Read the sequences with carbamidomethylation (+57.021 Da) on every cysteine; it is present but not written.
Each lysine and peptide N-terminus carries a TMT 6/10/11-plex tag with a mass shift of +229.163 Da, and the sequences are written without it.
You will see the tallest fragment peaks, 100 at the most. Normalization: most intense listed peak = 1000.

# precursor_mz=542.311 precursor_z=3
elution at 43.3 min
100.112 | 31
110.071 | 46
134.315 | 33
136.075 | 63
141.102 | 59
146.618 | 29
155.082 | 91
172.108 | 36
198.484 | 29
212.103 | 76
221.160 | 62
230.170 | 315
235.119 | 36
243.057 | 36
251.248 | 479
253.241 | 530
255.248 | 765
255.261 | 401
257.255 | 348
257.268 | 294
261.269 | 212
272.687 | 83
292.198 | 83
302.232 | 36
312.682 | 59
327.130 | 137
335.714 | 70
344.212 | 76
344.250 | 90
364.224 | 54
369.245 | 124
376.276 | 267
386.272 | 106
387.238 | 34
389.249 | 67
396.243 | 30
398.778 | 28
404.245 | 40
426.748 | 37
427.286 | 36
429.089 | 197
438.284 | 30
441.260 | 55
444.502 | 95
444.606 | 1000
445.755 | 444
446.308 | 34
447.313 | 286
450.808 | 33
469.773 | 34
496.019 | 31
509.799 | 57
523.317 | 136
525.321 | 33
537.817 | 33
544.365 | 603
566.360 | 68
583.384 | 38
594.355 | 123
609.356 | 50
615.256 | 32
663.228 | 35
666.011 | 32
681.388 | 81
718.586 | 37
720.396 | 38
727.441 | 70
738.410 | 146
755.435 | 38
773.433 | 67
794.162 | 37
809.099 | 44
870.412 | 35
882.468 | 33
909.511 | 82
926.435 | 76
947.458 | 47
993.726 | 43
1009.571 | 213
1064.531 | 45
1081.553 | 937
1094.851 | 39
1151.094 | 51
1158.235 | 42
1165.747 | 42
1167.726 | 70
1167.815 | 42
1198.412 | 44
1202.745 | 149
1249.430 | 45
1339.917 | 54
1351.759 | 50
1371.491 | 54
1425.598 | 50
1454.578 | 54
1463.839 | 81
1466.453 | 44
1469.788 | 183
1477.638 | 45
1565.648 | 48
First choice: RPGASGPGGDPAK [firm]
Modified residues: only the fixed ones | Formula: C64[13C]8H119N19[15N]2O21 | Matched intensity: 30% | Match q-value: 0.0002 | From protein: Large ribosomal subunit protein uL3m (A0A3Q2CVI9) | Taxon: Cyprinodon variegatus | Precursor neutral mass: 1623.911 Da | Order taken from the database: P2-G6, G9-D10
Labelled peaks:
internal-GPG 212.10
intact tag 230.17
y(3)(2+) 272.69
internal-PGGD 327.13
y(1) 376.28
b(1) 386.27
b(7)(2+) 426.75
y(2) 447.31
b(3)-17 523.32
y(3) 544.37
b(4)-17 594.36
b(5)-17 681.39
a(6) 727.44
b(6)-17 738.41
b(6) 755.44
y(6) 773.43
b(8) 909.51
b(10)-17 1064.53
b(10) 1081.55

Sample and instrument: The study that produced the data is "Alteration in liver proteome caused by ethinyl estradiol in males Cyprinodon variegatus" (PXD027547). The sample is from Cyprinodon variegatus. Liver proteins extracted in urea/thiourea/CHAPS by sonication, acetone precipitated, trypsin digested, TMT10-plex labelled, pooled, high-pH reversed-phase fractionated into 8 fractions; nanoLC (EASY-nLC) ESI-MS/MS on LTQ Orbitrap Elite. Sample conditions: run type: fraction series; material: liver; sex: male; TMT mix: 5 ethinyl estradiol 100 ng/L pools and 5 solvent control (DMSO) pools; time: 7 days exposure. Digest: trypsin. Run on LTQ Orbitrap Elite.